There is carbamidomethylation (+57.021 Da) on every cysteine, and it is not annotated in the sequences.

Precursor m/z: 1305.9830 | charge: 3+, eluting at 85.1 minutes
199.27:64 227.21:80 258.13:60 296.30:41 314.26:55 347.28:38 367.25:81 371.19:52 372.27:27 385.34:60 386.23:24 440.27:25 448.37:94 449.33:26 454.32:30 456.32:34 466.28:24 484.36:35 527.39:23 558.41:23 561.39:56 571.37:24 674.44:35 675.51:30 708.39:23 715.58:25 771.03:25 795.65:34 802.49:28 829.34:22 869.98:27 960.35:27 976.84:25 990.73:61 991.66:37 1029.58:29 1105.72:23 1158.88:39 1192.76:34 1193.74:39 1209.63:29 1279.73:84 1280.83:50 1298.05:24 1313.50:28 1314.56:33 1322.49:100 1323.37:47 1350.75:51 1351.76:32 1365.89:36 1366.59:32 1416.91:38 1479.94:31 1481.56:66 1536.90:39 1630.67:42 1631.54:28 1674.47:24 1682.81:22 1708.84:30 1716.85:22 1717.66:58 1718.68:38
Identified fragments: y24 2+ = 1322.49, y4 = 448.37, y12 = 1279.73, b4-H2O = 367.25, b2 = 227.21, a2 = 199.27, y9 = 990.73, b4 = 385.34, y5 = 561.39, b3 = 314.26, y13 = 1350.75, y12 13C = 1280.83, y21 2+ = 1158.88, y3 = 347.28, y9 13C = 991.66, y25 2+ = 1365.89, y6 = 674.44, b5 = 484.36, y11 = 1192.76, y13 13C = 1351.76, y14 = 1479.94, y7 = 802.49, y4 13C = 449.33, b8 = 715.58, b6 = 571.37, b5-H2O = 466.28, y10 = 1105.72, y32 2+ = 1716.85
ID: LISAVSSGLQETSPETHQDSLQQEASSDTSQLLTSLK
Probability: 0.99
Modifications: none
Monoisotopic mass: 3914.9233 Da
Error: +1.0 ppm
Intensity explained: 53%
Bonds covered: 20 of 36
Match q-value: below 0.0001
Protein: Uncharacterized protein (TGME49_217680, S8EUV4)

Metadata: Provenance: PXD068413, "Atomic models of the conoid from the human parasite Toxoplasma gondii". Biological source: Toxoplasma gondii. Protease used: trypsin. Instrument used: Orbitrap Eclipse. MS2 resolution: low (0.5 m/z tolerance).